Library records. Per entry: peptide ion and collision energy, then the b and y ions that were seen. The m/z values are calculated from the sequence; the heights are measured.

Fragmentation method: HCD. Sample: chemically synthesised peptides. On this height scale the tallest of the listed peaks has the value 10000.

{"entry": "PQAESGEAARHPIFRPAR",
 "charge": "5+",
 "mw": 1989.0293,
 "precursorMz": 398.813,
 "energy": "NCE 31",
 "MZ": [172.11, 175.12, 216.13, 226.12, 250.16, 286.18, 297.16, 323.69, 331.86, 343.21, 380.23, 407.58, 426.20, 428.76, 431.25, 474.27, 493.28, 497.29, 499.24, 499.31, 522.29, 565.30, 570.25, 588.98, 646.38, 739.41],
 "intensity": [300, 3201, 400, 5298, 400, 4399, 3799, 3601, 400, 2400, 5801, 2700, 1899, 6499, 8301, 4600, 6899, 2400, 1000, 300, 10000, 3601, 400, 800, 800, 300],
 "ion": ["y3^2+", "y1", "y5^3+", "b2", "y4^2+", "y7^3+", "b3", "y5^2+", "y8^3+", "y3", "y6^2+", "y10^3+", "b4", "y7^2+", "y11^3+", "y12^3+", "y13^3+", "y8^2+", "b10^2+", "y4", "y14^3+", "y15^3+", "b6", "y16^3+", "y5", "y13^2+"]}

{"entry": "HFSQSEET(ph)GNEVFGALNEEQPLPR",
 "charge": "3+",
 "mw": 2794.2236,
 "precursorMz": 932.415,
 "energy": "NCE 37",
 "MZ": [175.12, 272.17, 285.13, 482.31, 500.23, 587.26, 610.37, 663.74, 716.30, 739.41, 845.34, 868.45, 982.50, 1095.58, 1166.62, 1223.64, 1370.71, 1469.77],
 "intensity": [3000, 7402, 4500, 10000, 2700, 1500, 3401, 4500, 2600, 4800, 3701, 5000, 8599, 4900, 2800, 8501, 7100, 1100],
 "ion": ["y1", "y2", "b2", "y4", "b4", "b5", "y5", "b11^2+", "b6", "y6", "b7", "y7", "y8", "y9", "y10", "y11", "y12", "y13"]}

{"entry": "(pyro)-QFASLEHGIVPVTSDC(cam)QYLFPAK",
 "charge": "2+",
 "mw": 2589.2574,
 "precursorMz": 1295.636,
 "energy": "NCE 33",
 "MZ": [147.11, 218.15, 315.20, 330.14, 417.18, 462.27, 530.26, 575.36, 659.30, 738.42, 796.36, 853.38, 866.48, 966.47, 1008.46, 1026.51, 1065.54, 1141.53, 1228.57, 1261.66, 1329.61, 1362.71, 1428.68, 1449.74, 1525.74, 1564.76, 1624.80, 1724.79, 1737.89, 1794.91, 1852.85, 1931.97],
 "intensity": [1400, 1300, 10000, 300, 1100, 3701, 600, 800, 600, 600, 2900, 5098, 100, 6401, 500, 800, 9600, 200, 300, 1500, 400, 400, 100, 200, 3301, 700, 800, 200, 200, 600, 300, 100],
 "ion": ["y1", "y2", "y3", "b3", "b4", "y4", "b5", "y5", "b6", "y6", "b7", "b8", "y7", "b9", "b18^2+", "y8", "b10", "y9", "y10", "b12", "y11", "b13", "y12", "b14", "y13", "b15", "y14", "b16", "y15", "y16", "b17", "y17"]}

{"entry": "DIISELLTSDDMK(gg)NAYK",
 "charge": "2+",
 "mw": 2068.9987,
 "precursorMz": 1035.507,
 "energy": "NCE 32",
 "MZ": [147.11, 229.12, 310.18, 342.20, 495.26, 558.28, 671.36, 737.39, 868.43, 983.46, 1098.49, 1185.52, 1286.57, 1399.65, 1512.74],
 "intensity": [1400, 6401, 1100, 3201, 1500, 3501, 2800, 1700, 1600, 1801, 1801, 5400, 10000, 6201, 2500],
 "ion": ["y1", "b2", "y2", "b3", "y4", "b5", "b6", "y5", "y6", "y7", "y8", "y9", "y10", "y11", "y12"]}

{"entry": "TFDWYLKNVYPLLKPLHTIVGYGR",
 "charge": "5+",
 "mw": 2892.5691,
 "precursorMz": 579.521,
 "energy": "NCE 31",
 "MZ": [175.12, 232.14, 249.12, 364.15, 395.20, 451.75, 452.23, 521.98, 534.76, 551.29, 556.81, 576.34, 584.30, 620.86, 664.38, 677.40, 690.07, 713.29, 727.77, 733.95, 765.43, 782.12, 782.47, 826.38, 864.00, 891.48, 913.54, 970.56, 1015.57, 1068.51, 1112.62, 1115.61, 1167.58, 1240.72, 1353.80],
 "intensity": [500, 300, 2200, 800, 500, 1300, 5698, 2300, 200, 9800, 3101, 500, 200, 2900, 2500, 1899, 800, 400, 200, 1500, 2400, 700, 10000, 200, 1000, 300, 200, 700, 200, 600, 4800, 300, 500, 400, 200],
 "ion": ["y1", "y2", "b2", "b3", "y3", "y8^2+", "y4", "y14^3+", "b8^2+", "y5", "y10^2+", "y15^3+", "b9^2+", "y11^2+", "y6", "y12^2+", "y18^3+", "b5", "y19^3+", "y13^2+", "y7", "y20^3+", "y14^2+", "b6", "y15^2+", "b14^2+", "y16^2+", "y17^2+", "y9", "b8", "y10", "b18^2+", "b9", "y11", "y12"]}

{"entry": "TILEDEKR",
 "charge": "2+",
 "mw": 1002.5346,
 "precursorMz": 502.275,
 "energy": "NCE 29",
 "MZ": [175.12, 215.14, 303.21, 328.22, 338.67, 395.21, 432.26, 451.75, 547.28, 676.33, 789.41, 902.49],
 "intensity": [700, 4900, 1100, 400, 200, 4500, 800, 800, 1600, 3101, 10000, 100],
 "ion": ["y1", "b2", "y2", "b3", "y5^2+", "y6^2+", "y3", "y7^2+", "y4", "y5", "y6", "y7"]}

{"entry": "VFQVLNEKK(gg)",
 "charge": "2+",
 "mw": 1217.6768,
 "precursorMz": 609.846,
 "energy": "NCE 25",
 "MZ": [247.14, 261.16, 375.20, 389.25, 474.27, 486.78, 518.29, 560.31, 587.36, 632.34, 701.40, 745.42, 830.44, 844.49, 972.55, 1119.62],
 "intensity": [3701, 1500, 10000, 6602, 3201, 4299, 1400, 3401, 1400, 7202, 300, 9800, 400, 8599, 5098, 600],
 "ion": ["b2", "y1", "b3", "y2", "b4", "y7^2+", "y3", "y8^2+", "b5", "y4", "b6", "y5", "b7", "y6", "y7", "y8"]}

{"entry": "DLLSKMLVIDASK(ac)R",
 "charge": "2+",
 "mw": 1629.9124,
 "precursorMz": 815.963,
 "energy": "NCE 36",
 "MZ": [175.12, 229.12, 342.20, 345.22, 429.23, 432.26, 503.29, 601.85, 618.32, 645.37, 688.37, 731.40, 801.45, 830.47, 943.56, 1074.60, 1202.69, 1289.72, 1402.81],
 "intensity": [1500, 6001, 2700, 200, 1000, 700, 6899, 600, 2900, 200, 1700, 5000, 700, 5898, 8398, 10000, 2700, 3799, 600],
 "ion": ["y1", "b2", "b3", "y2", "b4", "y3", "y4", "y10^2+", "y5", "y11^2+", "b6", "y6", "b7", "y7", "y8", "y9", "y10", "y11", "y12"]}

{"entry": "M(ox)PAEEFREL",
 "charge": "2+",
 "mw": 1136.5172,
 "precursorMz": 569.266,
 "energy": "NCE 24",
 "MZ": [132.10, 245.10, 316.13, 417.25, 445.18, 447.22, 495.75, 503.72, 564.31, 574.22, 693.36, 822.40, 893.44, 990.49],
 "intensity": [3000, 5400, 3301, 2000, 1400, 600, 5298, 1899, 7798, 1000, 4500, 10000, 8101, 4199],
 "ion": ["y1", "b2", "b3", "y3", "b4", "y7^2+", "y8^2+", "b8^2+", "y4", "b5", "y5", "y6", "y7", "y8"]}

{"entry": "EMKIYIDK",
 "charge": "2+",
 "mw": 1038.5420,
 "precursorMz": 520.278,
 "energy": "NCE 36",
 "MZ": [147.11, 261.09, 262.14, 375.22, 390.24, 502.27, 538.29, 651.37, 779.47, 893.44, 910.51],
 "intensity": [3999, 8701, 600, 500, 10000, 100, 1100, 400, 6401, 300, 600],
 "ion": ["y1", "b2", "y2", "y3", "y6^2+", "b4", "y4", "y5", "y6", "b7", "y7"]}

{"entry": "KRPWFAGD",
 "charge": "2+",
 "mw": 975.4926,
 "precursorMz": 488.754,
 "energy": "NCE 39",
 "MZ": [134.04, 191.07, 262.10, 284.67, 285.20, 358.21, 382.26, 393.72, 409.17, 422.23, 568.34, 692.30, 715.40, 786.44, 843.46, 848.40],
 "intensity": [9600, 10000, 1400, 900, 3501, 1100, 200, 400, 200, 400, 3201, 200, 3799, 1899, 800, 600],
 "ion": ["y1", "y2", "y3", "b4^2+", "b2", "b5^2+", "b3", "b6^2+", "y4", "b7^2+", "b4", "y6", "b5", "b6", "b7", "y7"]}

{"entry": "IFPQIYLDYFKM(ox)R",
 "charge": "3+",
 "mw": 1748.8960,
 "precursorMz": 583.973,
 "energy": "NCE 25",
 "MZ": [261.16, 380.69, 450.25, 576.28, 597.32, 632.82, 696.85, 745.38, 760.38, 818.91, 875.41, 988.49, 1151.56, 1264.64],
 "intensity": [1703, 319, 106, 319, 106, 958, 532, 10000, 213, 426, 213, 106, 213, 213],
 "ion": ["b2", "y5^2+", "y3", "y8^2+", "y4", "y9^2+", "y10^2+", "y11^2+", "y5", "y12^2+", "y6", "y7", "y8", "y9"]}

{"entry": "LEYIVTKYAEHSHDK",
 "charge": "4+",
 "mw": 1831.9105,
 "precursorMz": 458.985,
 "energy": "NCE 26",
 "MZ": [147.11, 243.13, 262.14, 312.15, 376.67, 399.20, 405.86, 406.20, 412.19, 438.89, 476.58, 486.23, 493.72, 519.28, 530.94, 557.77, 562.94, 573.95, 608.29, 623.29, 657.83, 714.37, 752.33, 795.90, 823.37, 986.43],
 "intensity": [1087, 3044, 544, 435, 109, 326, 109, 761, 217, 761, 1414, 761, 870, 109, 8589, 1305, 217, 3044, 4131, 544, 10000, 3152, 217, 217, 326, 652],
 "ion": ["y1", "b2", "y2", "y5^2+", "y6^2+", "y3", "y10^3+", "b3", "y7^2+", "y11^3+", "y12^3+", "y4", "y8^2+", "b4", "y13^3+", "y9^2+", "b14^3+", "y14^3+", "y10^2+", "y5", "y11^2+", "y12^2+", "y6", "y13^2+", "y7", "y8"]}

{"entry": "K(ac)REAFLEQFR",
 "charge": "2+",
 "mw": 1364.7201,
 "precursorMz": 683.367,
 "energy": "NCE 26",
 "MZ": [175.12, 322.19, 327.21, 450.25, 456.26, 458.75, 522.78, 527.29, 579.29, 598.31, 674.36, 692.37, 787.45, 839.44, 910.48, 916.49, 1039.52, 1044.55, 1191.62],
 "intensity": [5200, 600, 2100, 7598, 2300, 1300, 1600, 500, 1500, 600, 6802, 2600, 3301, 1400, 3401, 10000, 6099, 4600, 4099],
 "ion": ["y1", "y2", "b2", "y3", "b3", "b7^2+", "b8^2+", "b4", "y4", "y9^2+", "b5", "y5", "b6", "y6", "y7", "b7", "y8", "b8", "b9"]}